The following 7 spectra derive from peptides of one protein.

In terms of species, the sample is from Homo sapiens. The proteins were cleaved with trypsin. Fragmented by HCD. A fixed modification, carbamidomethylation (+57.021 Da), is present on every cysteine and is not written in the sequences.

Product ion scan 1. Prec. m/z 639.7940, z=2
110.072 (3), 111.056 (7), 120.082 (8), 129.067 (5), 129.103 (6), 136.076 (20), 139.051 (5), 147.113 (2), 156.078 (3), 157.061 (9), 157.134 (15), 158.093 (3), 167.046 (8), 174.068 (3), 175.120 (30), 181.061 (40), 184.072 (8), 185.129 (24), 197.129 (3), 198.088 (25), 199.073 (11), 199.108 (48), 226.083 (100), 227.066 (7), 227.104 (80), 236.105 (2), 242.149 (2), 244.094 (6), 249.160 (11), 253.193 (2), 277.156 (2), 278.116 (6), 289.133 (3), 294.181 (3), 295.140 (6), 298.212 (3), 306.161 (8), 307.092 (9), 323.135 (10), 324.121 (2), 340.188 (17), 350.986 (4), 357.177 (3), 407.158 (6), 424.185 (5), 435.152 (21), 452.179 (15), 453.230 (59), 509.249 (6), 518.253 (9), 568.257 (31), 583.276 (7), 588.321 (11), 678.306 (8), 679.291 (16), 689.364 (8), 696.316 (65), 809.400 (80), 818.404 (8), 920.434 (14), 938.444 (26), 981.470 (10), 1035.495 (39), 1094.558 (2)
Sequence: (+42.01)-SNPEIQDFMR, confident, 99%
Peak assignments: F immonium = 120.082, y1-NH3+ = 158.093, y1+ = 175.120, internal-PE-CO = 199.108, b2-H2O+ = 226.083, b2-NH3+ = 227.066, internal-PE = 227.104, internal-IQ = 242.149, b2+ = 244.094, y2-NH3+ = 289.133, y2+ = 306.161, b3-H2O+ = 323.135, b3-NH3+ = 324.121, internal-PEI = 340.188, internal-IQD = 357.177, b4-H2O+ = 452.179, y3+ = 453.230, y8-H2O++ = 509.249, y8++ = 518.253, y4+ = 568.257, b5+ = 583.276, y5-H2O+ = 678.306, y5-NH3+ = 679.291, y5+ = 696.316, y6+ = 809.400, y7-H2O+ = 920.434, y7+ = 938.444, y8+ = 1035.495

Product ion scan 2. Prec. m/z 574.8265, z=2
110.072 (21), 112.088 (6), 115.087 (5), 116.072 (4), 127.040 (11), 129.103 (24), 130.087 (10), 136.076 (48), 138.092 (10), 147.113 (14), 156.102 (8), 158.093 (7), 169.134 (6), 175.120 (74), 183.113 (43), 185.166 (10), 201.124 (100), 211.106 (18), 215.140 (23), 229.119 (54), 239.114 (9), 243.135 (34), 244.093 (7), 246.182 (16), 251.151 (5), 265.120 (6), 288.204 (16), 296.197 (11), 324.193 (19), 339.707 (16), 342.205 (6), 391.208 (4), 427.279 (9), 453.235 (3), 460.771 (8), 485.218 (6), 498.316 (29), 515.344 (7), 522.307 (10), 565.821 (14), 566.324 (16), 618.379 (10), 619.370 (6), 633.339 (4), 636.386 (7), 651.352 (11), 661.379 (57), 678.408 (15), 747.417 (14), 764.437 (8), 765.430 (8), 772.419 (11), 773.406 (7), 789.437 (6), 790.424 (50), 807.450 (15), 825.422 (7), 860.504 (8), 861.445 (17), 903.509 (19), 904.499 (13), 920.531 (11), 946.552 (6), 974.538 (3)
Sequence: EVIEYARLR, confident, 99%
Peak assignments: R-NH3 immonium = 112.088, Y immonium = 136.076, y1-NH3+ = 158.093, y1+ = 175.120, a2+ = 201.124, b2-H2O+ = 211.106, internal-IE-CO = 215.140, b2+ = 229.119, internal-IE = 243.135, y2+ = 288.204, b3-H2O+ = 324.193, y5++ = 339.707, b3+ = 342.205, internal-YAR = 391.208, y3-NH3+ = 427.279, b4-H2O+ = 453.235, y7++ = 460.771, y4-NH3+ = 498.316, y4+ = 515.344, prec-H2O++ = 565.821, prec-H2O++ iso1 = 566.324, y5-NH3+ = 661.379, y5+ = 678.408, y6-H2O+ = 789.437, y6-NH3+ = 790.424, y6+ = 807.450, b7+ = 861.445, y7-NH3+ = 903.509, y7+ = 920.531, b8+ = 974.538

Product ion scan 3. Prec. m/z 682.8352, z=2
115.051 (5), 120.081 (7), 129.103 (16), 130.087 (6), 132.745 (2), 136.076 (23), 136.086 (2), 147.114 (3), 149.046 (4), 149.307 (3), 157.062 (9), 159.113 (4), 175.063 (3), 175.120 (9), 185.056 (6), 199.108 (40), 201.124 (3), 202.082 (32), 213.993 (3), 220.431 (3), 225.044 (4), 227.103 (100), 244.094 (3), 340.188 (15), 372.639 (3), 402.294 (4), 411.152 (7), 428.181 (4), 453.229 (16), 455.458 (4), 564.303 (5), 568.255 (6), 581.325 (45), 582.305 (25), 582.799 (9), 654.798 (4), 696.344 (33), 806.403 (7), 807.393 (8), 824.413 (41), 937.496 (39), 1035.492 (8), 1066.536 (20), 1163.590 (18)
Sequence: SNPEIQDFMRK, confident, 99%
Peak assignments: F immonium = 120.081, y1-H2O+ = 129.103, y1-NH3+ = 130.087, y1+ = 147.114, b2-NH3+ = 185.056, internal-PE-CO = 199.108, b2+ = 202.082, internal-PE = 227.103, internal-QD = 244.094, internal-PEI = 340.188, b4-NH3+ = 411.152, b4+ = 428.181, y4-NH3+ = 564.303, y4+ = 581.325, y9++ = 582.305, y5+ = 696.344, y6-H2O+ = 806.403, y6-NH3+ = 807.393, y6+ = 824.413, y7+ = 937.496, y8+ = 1066.536, y9+ = 1163.590

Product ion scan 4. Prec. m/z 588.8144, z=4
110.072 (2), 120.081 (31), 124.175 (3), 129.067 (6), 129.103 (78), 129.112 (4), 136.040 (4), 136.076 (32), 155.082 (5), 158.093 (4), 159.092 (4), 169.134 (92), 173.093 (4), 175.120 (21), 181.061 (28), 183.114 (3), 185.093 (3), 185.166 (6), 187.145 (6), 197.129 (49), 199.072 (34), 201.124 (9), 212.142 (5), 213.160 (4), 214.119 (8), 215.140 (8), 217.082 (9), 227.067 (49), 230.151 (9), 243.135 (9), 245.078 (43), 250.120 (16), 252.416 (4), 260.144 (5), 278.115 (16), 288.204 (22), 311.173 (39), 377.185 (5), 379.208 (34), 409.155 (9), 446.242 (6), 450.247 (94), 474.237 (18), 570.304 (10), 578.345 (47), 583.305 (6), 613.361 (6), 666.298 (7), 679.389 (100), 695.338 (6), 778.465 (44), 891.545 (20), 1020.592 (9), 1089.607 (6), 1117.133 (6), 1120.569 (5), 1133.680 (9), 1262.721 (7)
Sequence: EDIPVNYMKELELVTKAGFR, confident, 99%
Peak assignments: F immonium = 120.081, internal-AG = 129.067, Y immonium = 136.076, y1-NH3+ = 158.093, internal-PV-CO = 169.134, y1+ = 175.120, internal-VT-H2O = 183.114, internal-LV-CO = 185.166, internal-PV = 197.129, internal-VT = 201.124, internal-TK-H2O = 212.142, internal-LV = 213.160, internal-VN = 214.119, internal-EL-CO = 215.140, a2+ = 217.082, b2-H2O+ = 227.067, internal-TK = 230.151, internal-EL = 243.135, b2+ = 245.078, internal-NY-CO = 250.120, internal-MK = 260.144, internal-NY = 278.115, internal-PVN = 311.173, internal-VNY = 377.185, y3+ = 379.208, internal-NYM = 409.155, y4+ = 450.247, internal-PVNY = 474.237, y5+ = 578.345, y6+ = 679.389, y7+ = 778.465, y8+ = 891.545, y9+ = 1020.592, y10+ = 1133.680, y11+ = 1262.721

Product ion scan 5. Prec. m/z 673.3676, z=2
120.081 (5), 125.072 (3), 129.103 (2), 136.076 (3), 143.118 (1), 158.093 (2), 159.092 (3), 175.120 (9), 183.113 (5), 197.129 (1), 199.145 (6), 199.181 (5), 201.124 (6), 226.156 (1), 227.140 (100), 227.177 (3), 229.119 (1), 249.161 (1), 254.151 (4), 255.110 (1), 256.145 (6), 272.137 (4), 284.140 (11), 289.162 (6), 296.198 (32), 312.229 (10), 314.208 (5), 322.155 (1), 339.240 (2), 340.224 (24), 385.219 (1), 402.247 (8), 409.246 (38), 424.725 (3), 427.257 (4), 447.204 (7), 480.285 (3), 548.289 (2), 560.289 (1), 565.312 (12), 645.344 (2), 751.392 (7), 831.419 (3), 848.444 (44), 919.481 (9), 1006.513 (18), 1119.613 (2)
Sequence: (+42.01)-ALLSAPWYLNR, confident, 99%
Peak assignments: Y immonium = 136.076, y1-NH3+ = 158.093, W immonium = 159.092, y1+ = 175.120, internal-LS-H2O = 183.113, a2+ = 199.145, internal-LL-CO = 199.181, internal-LS = 201.124, b2+ = 227.140, internal-LL = 227.177, internal-PW-CO = 256.145, y2-NH3+ = 272.137, internal-PW = 284.140, y2+ = 289.162, internal-LLS-H2O = 296.198, a3+ = 312.229, internal-LLS = 314.208, b3+ = 340.224, y3-NH3+ = 385.219, y3+ = 402.247, b4-H2O+ = 409.246, y6++ = 424.725, b4+ = 427.257, internal-PWY = 447.204, b5-H2O+ = 480.285, y4-NH3+ = 548.289, internal-PWYL = 560.289, y4+ = 565.312, y5+ = 751.392, y6-NH3+ = 831.419, y6+ = 848.444, y7+ = 919.481, y8+ = 1006.513

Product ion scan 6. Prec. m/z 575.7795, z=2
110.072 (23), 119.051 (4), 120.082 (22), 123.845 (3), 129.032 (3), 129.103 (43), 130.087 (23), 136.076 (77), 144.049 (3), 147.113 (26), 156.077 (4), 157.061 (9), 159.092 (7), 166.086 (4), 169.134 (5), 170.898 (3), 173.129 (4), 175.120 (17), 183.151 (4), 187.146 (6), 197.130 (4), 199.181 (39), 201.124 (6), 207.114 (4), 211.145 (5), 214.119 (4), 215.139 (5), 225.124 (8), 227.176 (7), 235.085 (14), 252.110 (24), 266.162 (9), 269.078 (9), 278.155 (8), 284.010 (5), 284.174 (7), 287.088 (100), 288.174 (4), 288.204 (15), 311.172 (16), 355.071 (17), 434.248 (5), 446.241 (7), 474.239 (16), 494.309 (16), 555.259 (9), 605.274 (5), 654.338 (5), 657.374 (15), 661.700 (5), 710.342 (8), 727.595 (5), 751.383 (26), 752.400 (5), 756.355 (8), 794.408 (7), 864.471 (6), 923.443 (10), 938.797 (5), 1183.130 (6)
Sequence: (+42.01)-EDIPVNYMK, confident, 99%
Peak assignments: y1-H2O+ = 129.103, y1-NH3+ = 130.087, Y immonium = 136.076, y1+ = 147.113, b2-H2O+ = 269.078, y2+ = 278.155, b2+ = 287.088, internal-PVN = 311.172, internal-PVNY = 474.239, y4+ = 555.259, internal-PVNYM = 605.274, y5+ = 654.338, b6+ = 710.342, y6+ = 751.383, y7+ = 864.471

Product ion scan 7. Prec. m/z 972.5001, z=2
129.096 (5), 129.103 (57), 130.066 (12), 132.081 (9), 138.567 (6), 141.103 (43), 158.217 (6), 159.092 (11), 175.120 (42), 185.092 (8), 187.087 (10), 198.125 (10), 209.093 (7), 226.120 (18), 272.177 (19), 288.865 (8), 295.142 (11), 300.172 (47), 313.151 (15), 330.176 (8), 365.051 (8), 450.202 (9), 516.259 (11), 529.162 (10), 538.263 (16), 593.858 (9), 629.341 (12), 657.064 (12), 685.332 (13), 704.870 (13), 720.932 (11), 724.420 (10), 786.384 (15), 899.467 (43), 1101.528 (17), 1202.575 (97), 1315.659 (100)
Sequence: LWSNKLTSDLTFAYER, confident, 99%
Peak assignments: W immonium = 159.092, y1+ = 175.120, a2+ = 272.177, b2+ = 300.172, internal-SNK = 330.176, y3-NH3+ = 450.202, internal-WSNK = 516.259, y4+ = 538.263, b5+ = 629.341, y5+ = 685.332, b6-H2O+ = 724.420, y6+ = 786.384, y7+ = 899.467, y9+ = 1101.528, y10+ = 1202.575, y11+ = 1315.659

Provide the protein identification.
Beta-hexosaminidase subunit alpha (HEXA, P06865).

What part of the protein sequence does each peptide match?
EVIEYARLR (241-249), SNPEIQDFMR (331-340), SNPEIQDFMRK (331-341), EDIPVNYMK (394-402), EDIPVNYMKELELVTKAGFR (394-413), ALLSAPWYLNR (414-424), LWSNKLTSDLTFAYER (484-499).

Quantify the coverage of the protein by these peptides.
A total of 67 of 529 residues (13%).